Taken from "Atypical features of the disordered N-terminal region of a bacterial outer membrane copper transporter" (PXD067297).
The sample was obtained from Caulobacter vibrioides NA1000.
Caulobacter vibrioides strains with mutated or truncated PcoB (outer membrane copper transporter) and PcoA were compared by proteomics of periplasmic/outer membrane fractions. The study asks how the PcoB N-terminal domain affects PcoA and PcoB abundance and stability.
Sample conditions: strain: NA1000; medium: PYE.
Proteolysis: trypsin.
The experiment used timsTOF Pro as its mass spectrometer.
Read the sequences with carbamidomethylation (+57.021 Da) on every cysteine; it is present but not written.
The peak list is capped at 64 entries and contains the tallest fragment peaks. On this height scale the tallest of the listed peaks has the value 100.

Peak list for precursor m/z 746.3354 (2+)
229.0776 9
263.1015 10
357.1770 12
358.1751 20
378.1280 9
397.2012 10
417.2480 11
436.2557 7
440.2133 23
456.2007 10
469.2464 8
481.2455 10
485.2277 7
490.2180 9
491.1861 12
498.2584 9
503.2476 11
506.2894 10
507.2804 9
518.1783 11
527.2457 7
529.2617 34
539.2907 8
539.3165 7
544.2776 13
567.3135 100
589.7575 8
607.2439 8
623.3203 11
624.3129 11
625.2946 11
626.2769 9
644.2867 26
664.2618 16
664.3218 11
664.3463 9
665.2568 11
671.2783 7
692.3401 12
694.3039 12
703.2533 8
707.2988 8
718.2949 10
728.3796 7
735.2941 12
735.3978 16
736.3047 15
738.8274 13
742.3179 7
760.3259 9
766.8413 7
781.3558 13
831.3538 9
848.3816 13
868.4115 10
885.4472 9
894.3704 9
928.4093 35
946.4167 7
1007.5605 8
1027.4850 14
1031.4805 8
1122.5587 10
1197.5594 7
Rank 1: SDFDAAGAIDPNLGE, 0.80 / another sequence or form, 0.20
Precursor neutral mass: 1490.656 Da
Peaks accounted for: internal GAID (357.1770) | internal DFD (378.1280) | internal IDPN (440.2133) | b5-H2O (518.1783) | y5 (529.2617) | b6 (607.2439) | y6-H2O (626.2769) | y6 (644.2867) | b7 (664.2618) | a8 (707.2988) | b8 (735.2941) | b9 (848.3816) | y9-NH3 (868.4115) | y9 (885.4472) | y11 (1027.4850)